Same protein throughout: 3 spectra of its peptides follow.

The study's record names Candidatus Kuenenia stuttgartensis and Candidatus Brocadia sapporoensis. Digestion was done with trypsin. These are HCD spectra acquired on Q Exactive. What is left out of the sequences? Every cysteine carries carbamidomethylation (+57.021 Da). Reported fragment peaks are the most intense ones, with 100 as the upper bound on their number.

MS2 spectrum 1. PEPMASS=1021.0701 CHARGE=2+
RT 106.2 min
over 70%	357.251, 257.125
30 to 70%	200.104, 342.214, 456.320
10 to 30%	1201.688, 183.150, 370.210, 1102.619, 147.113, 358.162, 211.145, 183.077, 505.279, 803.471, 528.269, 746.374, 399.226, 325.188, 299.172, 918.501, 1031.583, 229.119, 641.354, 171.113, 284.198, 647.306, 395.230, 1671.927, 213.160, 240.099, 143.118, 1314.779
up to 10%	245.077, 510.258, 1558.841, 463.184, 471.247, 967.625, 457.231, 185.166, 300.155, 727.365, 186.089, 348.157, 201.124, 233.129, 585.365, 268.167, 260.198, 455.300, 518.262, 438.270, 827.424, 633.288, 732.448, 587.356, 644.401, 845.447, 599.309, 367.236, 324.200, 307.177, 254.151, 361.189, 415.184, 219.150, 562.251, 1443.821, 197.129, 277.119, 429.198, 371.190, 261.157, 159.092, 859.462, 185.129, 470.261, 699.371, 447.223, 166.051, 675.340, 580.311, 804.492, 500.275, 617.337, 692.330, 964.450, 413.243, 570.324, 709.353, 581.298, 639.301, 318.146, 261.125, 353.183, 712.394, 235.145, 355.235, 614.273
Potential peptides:
* AQGILDEIVALDAFEVPIK, 0.99
Peak annotations:
147.113	y1
260.198	y2
357.251	y3
456.320	y4
585.365	y5
803.471	y7
918.501	y8
1031.583	y9
1102.619	y10
1201.688	y11
1314.779	y12
1443.821	y13
1558.841	y14
1671.927	y15
200.104	b2
257.125	b3
370.210	b4
727.365	b7
183.077	b2-NH3
240.099	b3-NH3
353.183	b4-NH3
580.311	b6-H2O
581.298	b6-NH3
709.353	b7-H2O
342.214	a4
699.371	a7
143.118	int(GI-CO)
171.113	int(GI)
183.150	int(PI-CO)
185.129	int(AL)
185.166	int(IV-CO)
186.089	int(QG)
197.129	int(VP)
201.124	int(LD-CO)
211.145	int(PI)
213.160	int(IV)
229.119	int(LD)
245.077	int(DE)
277.119	int(FE)
284.198	int(GIL)
299.172	int(QGI)
300.155	int(ALD)
348.157	int(AFE)
358.162	int(LDE)
399.226	int(GILD)
413.243	int(EIVA)
447.223	int(LDAF)
457.231	int(DEIV)
463.184	int(DAFE)
471.247	int(ILDE)

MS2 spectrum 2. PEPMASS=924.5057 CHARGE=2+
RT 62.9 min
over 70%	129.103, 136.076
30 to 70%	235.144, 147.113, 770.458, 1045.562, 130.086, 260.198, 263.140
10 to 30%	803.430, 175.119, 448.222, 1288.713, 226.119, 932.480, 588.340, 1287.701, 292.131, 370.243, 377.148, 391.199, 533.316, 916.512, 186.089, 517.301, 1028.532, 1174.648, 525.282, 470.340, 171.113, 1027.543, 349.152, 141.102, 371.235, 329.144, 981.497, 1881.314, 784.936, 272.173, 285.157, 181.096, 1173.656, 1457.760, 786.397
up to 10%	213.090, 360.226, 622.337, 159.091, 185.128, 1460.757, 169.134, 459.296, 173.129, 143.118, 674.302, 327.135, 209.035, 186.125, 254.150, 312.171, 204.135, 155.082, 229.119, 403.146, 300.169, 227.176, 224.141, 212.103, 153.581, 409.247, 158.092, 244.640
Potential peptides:
* VYQGINKLESQAEQLK, 0.99
Peak annotations:
147.113	y1
260.198	y2
517.301	y4
588.340	y5
932.480	y8
1173.656	y10
1287.701	y11
263.140	b2
391.199	b3
448.222	b4
1045.562	b9
1460.757	b13
129.103	y1-H2O
130.086	y1-NH3
371.235	y3-NH3
786.397	y7-NH3
1028.532	b9-NH3
235.144	a2
143.118	int(GI-CO)
158.092	int(QG-CO)
171.113	int(GI)
186.089	int(QG)
285.157	int(GIN)
292.131	int(YQ)
349.152	int(YQG)
136.076	imm Y
1288.713	y11 isotope

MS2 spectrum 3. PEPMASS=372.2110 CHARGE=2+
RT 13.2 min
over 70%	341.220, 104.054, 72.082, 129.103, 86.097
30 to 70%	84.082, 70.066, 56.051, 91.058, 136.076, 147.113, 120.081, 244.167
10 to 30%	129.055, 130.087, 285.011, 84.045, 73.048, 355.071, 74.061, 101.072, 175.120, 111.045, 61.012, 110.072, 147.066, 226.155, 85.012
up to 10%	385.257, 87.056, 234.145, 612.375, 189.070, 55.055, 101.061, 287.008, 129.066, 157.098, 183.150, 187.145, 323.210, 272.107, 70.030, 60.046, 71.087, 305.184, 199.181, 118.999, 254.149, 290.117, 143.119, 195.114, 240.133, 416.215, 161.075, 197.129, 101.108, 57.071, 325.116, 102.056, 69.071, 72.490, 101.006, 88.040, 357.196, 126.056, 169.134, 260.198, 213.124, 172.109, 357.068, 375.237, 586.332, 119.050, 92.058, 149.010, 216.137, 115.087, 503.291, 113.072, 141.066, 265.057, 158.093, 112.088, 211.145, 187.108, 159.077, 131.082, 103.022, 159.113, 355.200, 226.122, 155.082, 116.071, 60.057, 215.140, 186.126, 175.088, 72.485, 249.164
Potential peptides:
* MGTIPPK, 0.99
Peak annotations:
147.113	y1
244.167	y2
341.220	y3
612.375	y6
189.070	b2
290.117	b3
129.103	y1-H2O
130.087	y1-NH3
226.155	y2-H2O
323.210	y3-H2O
272.107	b3-H2O
161.075	a2
70.066	imm P
74.061	imm T
84.082	imm K-NH3
86.097	imm L/I
101.108	imm K
104.054	imm M

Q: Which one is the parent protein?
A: Putative hydroxylamine oxidoreductase hao (hao, Q1Q5N7, Kuenenia stuttgartiensis).

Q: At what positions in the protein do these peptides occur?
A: MGTIPPK (333-339), AQGILDEIVALDAFEVPIK (411-429), VYQGINKLESQAEQLK (522-537).

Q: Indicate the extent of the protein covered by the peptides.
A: 42 of 584 residues; coverage 7%.